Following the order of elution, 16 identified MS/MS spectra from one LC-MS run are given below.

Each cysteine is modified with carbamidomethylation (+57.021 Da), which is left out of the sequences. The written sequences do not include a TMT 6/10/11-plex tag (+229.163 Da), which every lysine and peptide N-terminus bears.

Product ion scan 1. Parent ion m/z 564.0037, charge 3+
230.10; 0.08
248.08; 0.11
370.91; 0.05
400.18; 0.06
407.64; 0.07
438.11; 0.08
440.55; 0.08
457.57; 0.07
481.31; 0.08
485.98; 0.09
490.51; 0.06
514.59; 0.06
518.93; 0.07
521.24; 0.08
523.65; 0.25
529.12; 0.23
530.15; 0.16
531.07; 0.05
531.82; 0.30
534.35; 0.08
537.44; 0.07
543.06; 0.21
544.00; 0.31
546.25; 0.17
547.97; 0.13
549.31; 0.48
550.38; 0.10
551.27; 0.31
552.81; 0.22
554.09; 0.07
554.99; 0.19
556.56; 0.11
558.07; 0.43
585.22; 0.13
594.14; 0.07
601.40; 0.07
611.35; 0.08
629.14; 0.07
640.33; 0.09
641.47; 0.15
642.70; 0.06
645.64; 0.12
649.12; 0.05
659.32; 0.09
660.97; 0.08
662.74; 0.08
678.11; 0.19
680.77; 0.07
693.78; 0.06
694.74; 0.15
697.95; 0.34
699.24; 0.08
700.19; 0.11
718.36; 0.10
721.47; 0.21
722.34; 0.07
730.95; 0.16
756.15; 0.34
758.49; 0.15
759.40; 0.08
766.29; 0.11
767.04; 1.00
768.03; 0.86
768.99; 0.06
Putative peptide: GLSATVTGGQKGR (prob. 0.90)
Fragment matches: b2 = 400.18, b5 = 659.32, b10(2+) = 551.27, b5-H2O = 641.47, b6 or b12(2+) = 758.49

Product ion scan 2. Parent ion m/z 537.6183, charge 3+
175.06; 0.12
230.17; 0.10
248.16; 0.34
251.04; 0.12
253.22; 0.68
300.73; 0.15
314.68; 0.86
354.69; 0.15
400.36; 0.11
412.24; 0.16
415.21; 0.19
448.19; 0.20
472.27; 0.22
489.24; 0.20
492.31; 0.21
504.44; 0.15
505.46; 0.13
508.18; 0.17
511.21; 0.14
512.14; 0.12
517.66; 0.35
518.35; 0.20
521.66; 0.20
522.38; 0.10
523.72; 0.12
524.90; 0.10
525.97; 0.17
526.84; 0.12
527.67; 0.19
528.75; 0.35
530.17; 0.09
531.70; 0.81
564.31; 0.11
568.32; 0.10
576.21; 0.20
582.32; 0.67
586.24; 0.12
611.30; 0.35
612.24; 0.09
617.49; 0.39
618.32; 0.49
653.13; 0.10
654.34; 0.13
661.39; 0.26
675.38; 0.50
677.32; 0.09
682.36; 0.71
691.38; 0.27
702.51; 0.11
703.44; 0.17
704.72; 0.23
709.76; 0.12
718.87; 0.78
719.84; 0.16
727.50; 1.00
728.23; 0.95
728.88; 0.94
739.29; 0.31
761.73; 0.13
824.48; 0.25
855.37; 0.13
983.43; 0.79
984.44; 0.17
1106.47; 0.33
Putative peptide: GQGRPFYQWSR (prob. 0.99)
Fragment matches: y1 = 175.06, y3 = 448.19, y4 = 576.21, y5 = 739.29, y7 = 983.43, y7(2+) = 492.31, b2 = 415.21, b3 = 472.27, b4(2+) = 314.68, b7(2+) = 518.35, b8(2+) = 582.32, b9(2+) = 675.38, b10(2+) = 718.87, b4-NH3 = 611.30, precursor-H2O(3+) = 531.70, b4-NH3 iso1 = 612.24, y7 iso1 = 984.44

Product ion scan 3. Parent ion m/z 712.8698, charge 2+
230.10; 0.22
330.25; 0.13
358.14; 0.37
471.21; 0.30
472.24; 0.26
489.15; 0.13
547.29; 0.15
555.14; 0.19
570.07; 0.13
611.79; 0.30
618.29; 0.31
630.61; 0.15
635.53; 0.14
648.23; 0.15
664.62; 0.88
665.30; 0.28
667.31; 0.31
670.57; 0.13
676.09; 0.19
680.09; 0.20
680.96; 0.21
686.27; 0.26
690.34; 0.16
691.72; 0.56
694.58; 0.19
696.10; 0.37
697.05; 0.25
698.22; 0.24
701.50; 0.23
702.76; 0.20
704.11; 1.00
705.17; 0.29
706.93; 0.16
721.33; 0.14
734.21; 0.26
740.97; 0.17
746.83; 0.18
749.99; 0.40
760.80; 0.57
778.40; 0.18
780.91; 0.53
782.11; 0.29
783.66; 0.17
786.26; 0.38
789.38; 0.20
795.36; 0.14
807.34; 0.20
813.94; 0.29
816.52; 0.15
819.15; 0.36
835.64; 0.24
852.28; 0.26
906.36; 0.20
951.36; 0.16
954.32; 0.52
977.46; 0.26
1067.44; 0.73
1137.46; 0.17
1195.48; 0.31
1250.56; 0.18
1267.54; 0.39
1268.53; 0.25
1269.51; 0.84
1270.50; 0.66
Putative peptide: QIFCQACLR (prob. 0.99)
Fragment matches: y6 = 807.34, y7 = 954.32, y8 = 1067.44, b1 = 358.14, b2 = 471.21, b3 = 618.29, b4 = 778.40, b5 = 906.36, b6 = 977.46, b7 = 1137.46, b8 = 1250.56, a1 = 330.25, precursor-H2O(2+) = 704.11

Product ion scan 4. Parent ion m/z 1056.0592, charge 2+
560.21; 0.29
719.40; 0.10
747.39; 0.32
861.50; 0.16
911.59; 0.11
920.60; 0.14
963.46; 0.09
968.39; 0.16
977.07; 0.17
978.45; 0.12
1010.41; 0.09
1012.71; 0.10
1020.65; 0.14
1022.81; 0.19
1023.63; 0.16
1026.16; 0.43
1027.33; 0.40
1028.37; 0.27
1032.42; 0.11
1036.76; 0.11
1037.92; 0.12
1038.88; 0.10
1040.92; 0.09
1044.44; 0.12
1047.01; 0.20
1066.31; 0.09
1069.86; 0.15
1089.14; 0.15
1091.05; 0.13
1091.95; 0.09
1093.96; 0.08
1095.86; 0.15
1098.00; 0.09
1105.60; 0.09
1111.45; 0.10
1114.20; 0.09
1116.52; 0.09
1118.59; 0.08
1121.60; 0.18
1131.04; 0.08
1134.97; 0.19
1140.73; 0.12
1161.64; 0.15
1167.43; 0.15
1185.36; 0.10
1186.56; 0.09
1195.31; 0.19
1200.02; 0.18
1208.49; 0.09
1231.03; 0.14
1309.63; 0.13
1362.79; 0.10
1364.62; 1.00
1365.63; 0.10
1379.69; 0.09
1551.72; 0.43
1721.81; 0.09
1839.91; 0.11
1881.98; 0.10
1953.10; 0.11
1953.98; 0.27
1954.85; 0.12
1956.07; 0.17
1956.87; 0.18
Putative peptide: CKPGFFNLESSNPR (prob. 0.90)
Fragment matches: y5 = 560.21, y12 = 1364.62, y13 = 1721.81, y13(2+) = 861.50, b2 = 747.39, b7 = 1309.63, b9 = 1551.72, b12 = 1839.91, b12(2+) = 920.60, a2 = 719.40, precursor-H2O(2+) = 1047.01, y12 iso1 = 1365.63

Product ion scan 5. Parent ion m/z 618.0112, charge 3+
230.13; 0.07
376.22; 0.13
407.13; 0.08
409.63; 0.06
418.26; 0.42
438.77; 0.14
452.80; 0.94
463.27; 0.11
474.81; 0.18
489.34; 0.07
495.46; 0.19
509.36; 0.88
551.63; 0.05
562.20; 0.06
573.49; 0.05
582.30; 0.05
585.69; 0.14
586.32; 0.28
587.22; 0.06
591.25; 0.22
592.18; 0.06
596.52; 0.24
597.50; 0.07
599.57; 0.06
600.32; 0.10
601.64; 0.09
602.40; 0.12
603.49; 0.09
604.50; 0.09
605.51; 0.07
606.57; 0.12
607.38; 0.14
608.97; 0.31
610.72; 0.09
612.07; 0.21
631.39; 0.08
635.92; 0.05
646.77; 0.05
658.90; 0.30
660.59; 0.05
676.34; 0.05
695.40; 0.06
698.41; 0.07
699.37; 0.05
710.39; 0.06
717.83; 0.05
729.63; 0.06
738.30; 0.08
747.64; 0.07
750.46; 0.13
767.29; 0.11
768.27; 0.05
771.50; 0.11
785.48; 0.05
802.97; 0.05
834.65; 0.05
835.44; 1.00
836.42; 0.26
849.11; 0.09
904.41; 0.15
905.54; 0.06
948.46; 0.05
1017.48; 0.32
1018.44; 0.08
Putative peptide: ITYCHLPFQSK (prob. 0.99)
Fragment matches: y1 = 376.22, y2 = 463.27, y3 = 591.25, y4 = 738.30, y5 = 835.44, y5(2+) = 418.26, y6 = 948.46, y6(2+) = 474.81, b3 = 607.38, b4 = 767.29, b5 = 904.41, b5(2+) = 452.80, b6 = 1017.48, b6(2+) = 509.36, b8(2+) = 631.39, b9(2+) = 695.40, precursor-H2O(3+) = 612.07, y3 iso1 = 592.18, b4 iso1 = 768.27, y5 iso1 = 836.42, b5 iso1 = 905.54, b6 iso1 = 1018.44

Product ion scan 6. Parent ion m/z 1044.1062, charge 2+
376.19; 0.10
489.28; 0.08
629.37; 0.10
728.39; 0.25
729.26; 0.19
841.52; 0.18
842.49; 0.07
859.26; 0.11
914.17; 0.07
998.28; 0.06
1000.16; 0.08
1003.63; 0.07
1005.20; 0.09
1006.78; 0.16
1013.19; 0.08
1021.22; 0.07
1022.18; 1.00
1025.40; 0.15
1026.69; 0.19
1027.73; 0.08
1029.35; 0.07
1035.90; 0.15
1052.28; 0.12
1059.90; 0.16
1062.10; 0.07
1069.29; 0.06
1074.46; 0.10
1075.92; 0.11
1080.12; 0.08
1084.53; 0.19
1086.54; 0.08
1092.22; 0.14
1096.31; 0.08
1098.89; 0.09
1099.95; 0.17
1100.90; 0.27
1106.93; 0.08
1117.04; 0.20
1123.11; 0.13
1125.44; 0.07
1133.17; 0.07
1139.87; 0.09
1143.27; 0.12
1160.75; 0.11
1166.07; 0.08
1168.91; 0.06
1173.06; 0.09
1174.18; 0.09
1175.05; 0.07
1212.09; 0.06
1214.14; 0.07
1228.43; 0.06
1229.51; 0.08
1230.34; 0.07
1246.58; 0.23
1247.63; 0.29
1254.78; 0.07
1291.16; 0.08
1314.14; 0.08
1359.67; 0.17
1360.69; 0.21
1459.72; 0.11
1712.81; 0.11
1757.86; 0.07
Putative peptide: TANLVISNWNQQIK (prob. 0.90)
Fragment matches: y1 = 376.19, y2 = 489.28, y8 = 1246.58, y9 = 1359.67, b4 = 629.37, b5 = 728.39, b6 = 841.52, y8-NH3 = 1229.51, y8-NH3 iso1 = 1230.34

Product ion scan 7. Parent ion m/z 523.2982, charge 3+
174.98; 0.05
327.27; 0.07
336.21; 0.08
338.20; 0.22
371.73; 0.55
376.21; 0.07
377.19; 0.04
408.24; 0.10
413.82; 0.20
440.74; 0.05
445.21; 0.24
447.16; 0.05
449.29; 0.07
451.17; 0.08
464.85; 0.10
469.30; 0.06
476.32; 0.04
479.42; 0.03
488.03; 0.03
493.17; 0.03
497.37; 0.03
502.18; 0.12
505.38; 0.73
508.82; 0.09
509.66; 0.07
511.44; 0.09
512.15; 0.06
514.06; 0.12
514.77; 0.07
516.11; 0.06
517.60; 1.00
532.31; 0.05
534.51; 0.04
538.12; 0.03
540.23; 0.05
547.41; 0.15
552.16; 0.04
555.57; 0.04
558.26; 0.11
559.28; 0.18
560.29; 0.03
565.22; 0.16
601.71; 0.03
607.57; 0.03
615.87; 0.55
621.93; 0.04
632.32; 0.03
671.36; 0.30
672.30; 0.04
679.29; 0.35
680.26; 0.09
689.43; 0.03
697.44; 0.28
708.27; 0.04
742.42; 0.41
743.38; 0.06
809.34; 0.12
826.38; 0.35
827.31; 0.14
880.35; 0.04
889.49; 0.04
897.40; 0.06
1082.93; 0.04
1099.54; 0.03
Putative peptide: LGASLAFNNIYR (prob. 0.99)
Fragment matches: y1 = 174.98, y2 = 338.20, y3 = 451.17, y4 = 565.22, y5 = 679.29, y6 = 826.38, y6(2+) = 413.82, y7 = 897.40, y7(2+) = 449.29, y8(2+) = 505.38, b4 = 558.26, b5 = 671.36, b5(2+) = 336.21, b6 = 742.42, b6(2+) = 371.73, b7 = 889.49, b7(2+) = 445.21, b8(2+) = 502.18, b9(2+) = 559.28, b10(2+) = 615.87, b11(2+) = 697.44, y6-NH3 = 809.34, y7-NH3 = 880.35, b9-H2O = 1099.54, precursor-H2O(3+) = 517.60, b5 iso1 = 672.30, y5 iso1 = 680.26, b6 iso1 = 743.38, y6 iso1 = 827.31

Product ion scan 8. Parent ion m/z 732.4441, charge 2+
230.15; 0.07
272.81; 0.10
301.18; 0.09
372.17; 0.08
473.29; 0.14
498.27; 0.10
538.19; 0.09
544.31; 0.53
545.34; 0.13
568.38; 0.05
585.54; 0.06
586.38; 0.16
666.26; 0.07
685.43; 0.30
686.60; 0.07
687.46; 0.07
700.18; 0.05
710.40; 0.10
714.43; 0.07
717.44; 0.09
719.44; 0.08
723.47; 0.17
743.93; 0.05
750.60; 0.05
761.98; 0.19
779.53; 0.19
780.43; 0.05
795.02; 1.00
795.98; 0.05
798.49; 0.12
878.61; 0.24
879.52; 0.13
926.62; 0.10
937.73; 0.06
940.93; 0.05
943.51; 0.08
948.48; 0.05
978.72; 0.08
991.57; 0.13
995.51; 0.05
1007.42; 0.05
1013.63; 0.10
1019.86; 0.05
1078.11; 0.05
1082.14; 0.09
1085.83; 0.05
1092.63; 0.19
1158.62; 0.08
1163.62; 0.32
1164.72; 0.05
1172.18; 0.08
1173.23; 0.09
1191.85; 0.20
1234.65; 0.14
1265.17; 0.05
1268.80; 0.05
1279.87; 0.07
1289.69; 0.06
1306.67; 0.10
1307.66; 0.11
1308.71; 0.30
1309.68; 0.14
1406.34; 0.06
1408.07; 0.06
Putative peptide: AATIVLQSYLR (prob. 0.99)
Fragment matches: y4 = 538.19, y5 = 666.26, y6 = 779.53, y7 = 878.61, y8 = 991.57, y9 = 1092.63, y10 = 1163.62, b1 = 301.18, b2 = 372.17, b3 = 473.29, b4 = 586.38, b5 = 685.43, b6 = 798.49, b7 = 926.62, b8 = 1013.63, b10 = 1289.69, b4-H2O = 568.38, b8-H2O = 995.51, b9-H2O = 1158.62, precursor-H2O(2+) = 723.47, b5 iso1 = 686.60, y7 iso1 = 879.52, y10 iso1 = 1164.72

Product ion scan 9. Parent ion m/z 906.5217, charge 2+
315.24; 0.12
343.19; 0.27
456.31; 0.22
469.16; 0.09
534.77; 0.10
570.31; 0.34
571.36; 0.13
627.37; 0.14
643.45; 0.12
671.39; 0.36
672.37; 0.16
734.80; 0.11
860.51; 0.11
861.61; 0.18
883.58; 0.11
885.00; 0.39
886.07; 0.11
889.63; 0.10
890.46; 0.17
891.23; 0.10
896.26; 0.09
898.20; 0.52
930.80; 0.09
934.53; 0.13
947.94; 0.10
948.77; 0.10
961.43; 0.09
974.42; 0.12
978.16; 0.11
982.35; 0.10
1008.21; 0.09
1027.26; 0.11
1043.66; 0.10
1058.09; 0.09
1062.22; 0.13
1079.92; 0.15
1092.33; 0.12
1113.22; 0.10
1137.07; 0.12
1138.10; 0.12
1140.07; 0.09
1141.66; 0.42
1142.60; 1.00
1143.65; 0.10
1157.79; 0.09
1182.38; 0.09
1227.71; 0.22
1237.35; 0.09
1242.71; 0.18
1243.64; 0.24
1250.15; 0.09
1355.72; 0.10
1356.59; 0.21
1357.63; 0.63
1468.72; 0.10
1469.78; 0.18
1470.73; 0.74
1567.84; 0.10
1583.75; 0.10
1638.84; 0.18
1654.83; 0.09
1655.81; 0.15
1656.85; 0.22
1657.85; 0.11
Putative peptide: ILNTPNCALQIVAR (prob. 0.90)
Fragment matches: y10 = 1141.66, y11 = 1242.71, y12 = 1356.59, y13 = 1469.78, b1 = 343.19, b2 = 456.31, b3 = 570.31, b4 = 671.39, a1 = 315.24, a4 = 643.45, b3 iso1 = 571.36, b4 iso1 = 672.37

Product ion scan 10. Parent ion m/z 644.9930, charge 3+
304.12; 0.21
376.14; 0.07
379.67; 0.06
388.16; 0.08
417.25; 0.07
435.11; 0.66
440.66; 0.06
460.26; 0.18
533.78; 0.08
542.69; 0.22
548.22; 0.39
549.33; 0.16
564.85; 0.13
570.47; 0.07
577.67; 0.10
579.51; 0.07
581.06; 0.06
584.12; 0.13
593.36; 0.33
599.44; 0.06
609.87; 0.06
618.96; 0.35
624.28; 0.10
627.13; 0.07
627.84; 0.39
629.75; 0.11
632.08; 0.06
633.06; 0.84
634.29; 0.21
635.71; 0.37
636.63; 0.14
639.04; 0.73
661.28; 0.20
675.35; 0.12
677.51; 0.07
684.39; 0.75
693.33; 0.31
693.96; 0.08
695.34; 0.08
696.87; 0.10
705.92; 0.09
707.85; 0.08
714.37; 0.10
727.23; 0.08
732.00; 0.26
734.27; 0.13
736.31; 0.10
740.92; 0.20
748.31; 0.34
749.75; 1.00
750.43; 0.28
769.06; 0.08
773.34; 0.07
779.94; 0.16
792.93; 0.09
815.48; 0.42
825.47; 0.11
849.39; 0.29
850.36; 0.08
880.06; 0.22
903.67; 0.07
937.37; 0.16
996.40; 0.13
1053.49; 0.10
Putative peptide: SFGGGTGSGFTSLLMER (prob. 0.99)
Fragment matches: y2 = 304.12, y3 = 435.11, y4 = 548.22, y5 = 661.28, y6 = 748.31, y7 = 849.39, y8 = 996.40, y9 = 1053.49, y11(2+) = 599.44, b6 = 736.31, b8(2+) = 440.66, b9 = 937.37, b10(2+) = 542.69, b11(2+) = 593.36, b13(2+) = 693.33, b14(2+) = 749.75, b15(2+) = 815.48, b16(2+) = 880.06, b9-H2O(2+) = 460.26, b10-H2O(2+) = 533.78, b12-H2O(2+) = 627.84, b13-H2O(2+) = 684.39, b14-H2O(2+) = 740.92, precursor-H2O(3+) = 639.04, y4 iso1 = 549.33, y7 iso1 = 850.36

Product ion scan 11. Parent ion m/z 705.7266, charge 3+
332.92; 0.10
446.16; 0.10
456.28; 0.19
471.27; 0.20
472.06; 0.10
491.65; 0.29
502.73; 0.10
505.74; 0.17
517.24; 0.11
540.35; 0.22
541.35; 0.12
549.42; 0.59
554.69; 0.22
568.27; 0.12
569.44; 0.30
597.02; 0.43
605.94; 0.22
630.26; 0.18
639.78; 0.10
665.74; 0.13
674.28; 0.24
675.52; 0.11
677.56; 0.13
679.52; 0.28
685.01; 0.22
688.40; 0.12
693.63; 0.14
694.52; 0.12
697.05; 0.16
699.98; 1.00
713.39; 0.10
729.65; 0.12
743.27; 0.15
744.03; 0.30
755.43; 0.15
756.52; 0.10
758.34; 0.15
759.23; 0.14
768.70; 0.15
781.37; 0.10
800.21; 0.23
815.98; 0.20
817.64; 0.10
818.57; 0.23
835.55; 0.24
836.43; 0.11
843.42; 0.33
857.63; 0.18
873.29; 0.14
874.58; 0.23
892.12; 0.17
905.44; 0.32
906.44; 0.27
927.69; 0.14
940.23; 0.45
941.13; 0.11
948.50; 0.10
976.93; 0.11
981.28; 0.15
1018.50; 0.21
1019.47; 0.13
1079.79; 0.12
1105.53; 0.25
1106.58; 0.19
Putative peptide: EILQCHSLFQIALASR (prob. 0.99)
Fragment matches: y3 = 332.92, y4 = 446.16, y5 = 517.24, y6 = 630.26, y7 = 758.34, y8 = 905.44, y9 = 1018.50, y10 = 1105.53, b4 = 713.39, b5 = 873.29, b6(2+) = 505.74, b7(2+) = 549.42, b8(2+) = 605.94, b9(2+) = 679.52, b10(2+) = 743.27, b12(2+) = 835.55, b13(2+) = 892.12, b14(2+) = 927.69, b8-H2O(2+) = 597.02, precursor-H2O(3+) = 699.98, y9 iso1 = 1019.47, y10 iso1 = 1106.58

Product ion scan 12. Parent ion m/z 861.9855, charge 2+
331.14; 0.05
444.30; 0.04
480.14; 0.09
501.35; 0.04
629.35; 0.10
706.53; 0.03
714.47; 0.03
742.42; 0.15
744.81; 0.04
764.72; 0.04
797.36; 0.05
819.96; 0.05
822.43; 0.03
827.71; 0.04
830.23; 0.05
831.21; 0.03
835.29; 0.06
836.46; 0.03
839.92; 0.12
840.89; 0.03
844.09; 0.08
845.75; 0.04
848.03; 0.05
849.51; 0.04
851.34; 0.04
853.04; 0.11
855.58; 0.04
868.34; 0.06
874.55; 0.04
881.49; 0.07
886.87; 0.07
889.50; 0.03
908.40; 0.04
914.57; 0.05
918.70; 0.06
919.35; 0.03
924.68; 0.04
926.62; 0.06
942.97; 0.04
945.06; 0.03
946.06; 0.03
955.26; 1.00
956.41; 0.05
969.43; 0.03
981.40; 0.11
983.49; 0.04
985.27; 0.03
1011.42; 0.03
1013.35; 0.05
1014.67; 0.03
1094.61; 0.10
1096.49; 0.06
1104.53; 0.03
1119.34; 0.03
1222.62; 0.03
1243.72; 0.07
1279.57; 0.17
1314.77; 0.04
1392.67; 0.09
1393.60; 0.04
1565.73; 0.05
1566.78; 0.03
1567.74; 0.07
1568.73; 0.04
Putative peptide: TIGQILASTEAFSR (prob. 0.99)
Fragment matches: y4 = 480.14, y7 = 797.36, y8 = 868.34, y9 = 981.40, y10 = 1094.61, y11 = 1222.62, y12 = 1279.57, y13 = 1392.67, b1 = 331.14, b2 = 444.30, b3 = 501.35, b4 = 629.35, b5 = 742.42, b6 = 855.58, b7 = 926.62, b10 = 1243.72, b11 = 1314.77, y8-NH3 = 851.34, a5 = 714.47, precursor-H2O(2+) = 853.04, y13 iso1 = 1393.60

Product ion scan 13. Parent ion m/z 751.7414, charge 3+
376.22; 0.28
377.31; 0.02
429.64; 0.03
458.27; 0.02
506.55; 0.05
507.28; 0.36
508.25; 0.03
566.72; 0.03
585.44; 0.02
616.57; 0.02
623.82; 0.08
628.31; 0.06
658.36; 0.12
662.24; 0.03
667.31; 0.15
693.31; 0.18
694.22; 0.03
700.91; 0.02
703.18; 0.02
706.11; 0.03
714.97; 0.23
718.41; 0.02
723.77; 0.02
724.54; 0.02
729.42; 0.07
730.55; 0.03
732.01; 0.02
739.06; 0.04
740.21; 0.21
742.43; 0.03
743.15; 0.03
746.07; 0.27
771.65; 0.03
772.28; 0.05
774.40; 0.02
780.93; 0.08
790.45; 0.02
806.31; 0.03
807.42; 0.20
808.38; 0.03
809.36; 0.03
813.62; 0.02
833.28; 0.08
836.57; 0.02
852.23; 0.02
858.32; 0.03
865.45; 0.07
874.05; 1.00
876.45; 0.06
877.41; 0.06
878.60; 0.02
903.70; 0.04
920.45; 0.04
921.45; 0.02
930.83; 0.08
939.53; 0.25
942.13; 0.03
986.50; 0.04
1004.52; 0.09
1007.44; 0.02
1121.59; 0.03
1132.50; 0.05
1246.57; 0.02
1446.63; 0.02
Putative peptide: VEGLTFQQNSLNWMK (prob. 0.99)
Fragment matches: y1 = 376.22, y2 = 507.28, y3 = 693.31, y4 = 807.42, y5 = 920.45, y6 = 1007.44, y7 = 1121.59, b2 = 458.27, b4 = 628.31, b5 = 729.42, b6 = 876.45, b7 = 1004.52, b8 = 1132.50, b8(2+) = 566.72, b9 = 1246.57, b9(2+) = 623.82, b10(2+) = 667.31, b11 = 1446.63, b12(2+) = 780.93, b13(2+) = 874.05, b14(2+) = 939.53, y4-NH3 = 790.45, b7-H2O = 986.50, b10-H2O(2+) = 658.36, b11-H2O(2+) = 714.97, precursor-H2O(3+) = 746.07, y1 iso1 = 377.31, y2 iso1 = 508.25, y3 iso1 = 694.22, b5 iso1 = 730.55, y4 iso1 = 808.38, y5 iso1 = 921.45

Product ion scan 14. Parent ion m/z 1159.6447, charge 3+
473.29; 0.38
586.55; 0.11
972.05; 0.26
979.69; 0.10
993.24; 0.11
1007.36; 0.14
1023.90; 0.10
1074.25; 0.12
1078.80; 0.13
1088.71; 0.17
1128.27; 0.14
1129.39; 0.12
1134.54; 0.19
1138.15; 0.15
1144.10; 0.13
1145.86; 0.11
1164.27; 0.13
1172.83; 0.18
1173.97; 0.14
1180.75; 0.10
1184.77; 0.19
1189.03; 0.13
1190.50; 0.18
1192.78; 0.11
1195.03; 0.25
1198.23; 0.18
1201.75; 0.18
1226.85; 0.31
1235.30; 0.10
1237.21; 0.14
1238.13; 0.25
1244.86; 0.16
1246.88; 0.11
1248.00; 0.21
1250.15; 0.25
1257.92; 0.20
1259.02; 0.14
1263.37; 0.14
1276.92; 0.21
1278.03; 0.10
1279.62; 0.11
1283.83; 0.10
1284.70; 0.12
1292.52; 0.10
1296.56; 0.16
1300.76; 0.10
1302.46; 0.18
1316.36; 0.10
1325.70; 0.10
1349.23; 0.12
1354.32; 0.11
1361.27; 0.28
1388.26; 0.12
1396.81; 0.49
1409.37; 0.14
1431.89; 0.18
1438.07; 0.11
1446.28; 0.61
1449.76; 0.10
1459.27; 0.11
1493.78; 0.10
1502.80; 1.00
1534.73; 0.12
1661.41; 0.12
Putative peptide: IQFHNVKPEYLDAYNSLTEAVLPK (prob. 0.90)
Fragment matches: y2 = 473.29, y3 = 586.55, y10 = 1300.76, b7 = 1325.70, b12(2+) = 972.05, b19(2+) = 1361.27, b20(2+) = 1396.81, b21(2+) = 1446.28, b22(2+) = 1502.80, y10-NH3 = 1283.83, b16-H2O(2+) = 1180.75, b17-H2O(2+) = 1237.21, b18(2+) or y19-NH3(2+) = 1296.56, y12 or b9-NH3 = 1534.73

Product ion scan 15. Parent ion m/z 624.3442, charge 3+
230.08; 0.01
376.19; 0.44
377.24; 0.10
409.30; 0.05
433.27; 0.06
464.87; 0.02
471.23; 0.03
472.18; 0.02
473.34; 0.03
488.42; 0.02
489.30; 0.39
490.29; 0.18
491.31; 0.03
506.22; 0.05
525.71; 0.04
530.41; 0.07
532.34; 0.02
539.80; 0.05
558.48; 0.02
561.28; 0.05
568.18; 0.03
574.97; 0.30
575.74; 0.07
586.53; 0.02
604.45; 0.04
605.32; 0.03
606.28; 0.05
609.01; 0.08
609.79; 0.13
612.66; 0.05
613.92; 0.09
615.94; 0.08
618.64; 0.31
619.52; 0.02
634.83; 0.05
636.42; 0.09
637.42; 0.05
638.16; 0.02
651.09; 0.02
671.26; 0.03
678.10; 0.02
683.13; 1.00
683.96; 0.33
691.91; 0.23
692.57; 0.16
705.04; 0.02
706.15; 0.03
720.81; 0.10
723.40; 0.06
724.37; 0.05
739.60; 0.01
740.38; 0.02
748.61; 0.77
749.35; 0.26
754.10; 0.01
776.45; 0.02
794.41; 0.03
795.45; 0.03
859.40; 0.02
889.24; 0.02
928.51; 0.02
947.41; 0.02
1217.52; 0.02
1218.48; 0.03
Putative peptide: GGELCLSMASFLK (prob. 0.99)
Fragment matches: y1 = 376.19, y2 = 489.30, y3 = 636.42, y4 = 723.40, y5 = 794.41, b3 = 473.34, b6 = 859.40, b9(2+) = 574.97, b11(2+) = 691.91, b12(2+) = 748.61, y2-H2O = 471.23, b4-H2O = 568.18, b7-H2O = 928.51, b7-H2O(2+) = 464.87, b8-H2O(2+) = 530.41, b11-H2O(2+) = 683.13, b10-H2O(2+) or b10-NH3(2+) = 609.79, y1 iso1 = 377.24

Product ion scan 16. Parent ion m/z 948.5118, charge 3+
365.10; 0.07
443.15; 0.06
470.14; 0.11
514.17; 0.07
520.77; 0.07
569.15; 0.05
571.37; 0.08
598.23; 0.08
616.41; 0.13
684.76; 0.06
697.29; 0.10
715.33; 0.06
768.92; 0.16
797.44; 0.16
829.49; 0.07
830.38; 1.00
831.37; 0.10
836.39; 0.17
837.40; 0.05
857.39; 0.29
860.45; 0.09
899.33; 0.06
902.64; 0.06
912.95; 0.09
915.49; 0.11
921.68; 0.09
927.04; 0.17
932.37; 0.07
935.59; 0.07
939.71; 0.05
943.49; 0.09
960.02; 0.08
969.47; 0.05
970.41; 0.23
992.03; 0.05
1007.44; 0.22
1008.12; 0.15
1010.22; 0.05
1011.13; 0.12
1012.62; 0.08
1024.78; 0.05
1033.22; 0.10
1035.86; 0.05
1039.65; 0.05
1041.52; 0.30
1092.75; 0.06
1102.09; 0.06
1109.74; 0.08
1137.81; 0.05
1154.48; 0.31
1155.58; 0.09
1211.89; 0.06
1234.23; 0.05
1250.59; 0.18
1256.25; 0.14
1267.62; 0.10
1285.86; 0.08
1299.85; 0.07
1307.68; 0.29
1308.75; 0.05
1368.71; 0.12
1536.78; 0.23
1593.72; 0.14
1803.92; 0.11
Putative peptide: AAAAGSGDLPPLGPATLLALCVQHSAR (prob. 0.90)
Fragment matches: y4 = 470.14, y5 = 598.23, y6 = 697.29, y7 = 857.39, y8 = 970.41, y9 = 1041.52, y10 = 1154.48, y11 = 1267.62, y12 = 1368.71, y12(2+) = 684.76, y14 = 1536.78, y14(2+) = 768.92, y15 = 1593.72, y15(2+) = 797.44, y17 = 1803.92, y17(2+) = 902.64, y19(2+) = 1007.44, b3 = 443.15, b4 = 514.17, b5 = 571.37, b7 = 715.33, b8 = 830.38, b9 = 943.49, b12 = 1250.59, b13 = 1307.68, b24(2+) = 1256.25, b25(2+) = 1299.85, b17-H2O(2+) = 836.39, a9 = 915.49, b8 iso1 = 831.37, y10 iso1 = 1155.58, b13 iso1 = 1308.75

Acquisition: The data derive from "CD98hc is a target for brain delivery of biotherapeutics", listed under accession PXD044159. The sample originates from Homo sapiens. Digestion: trypsin. Fragmentation: CID; instrument: Orbitrap Fusion. Expect fragment mass errors of up to 0.5 m/z.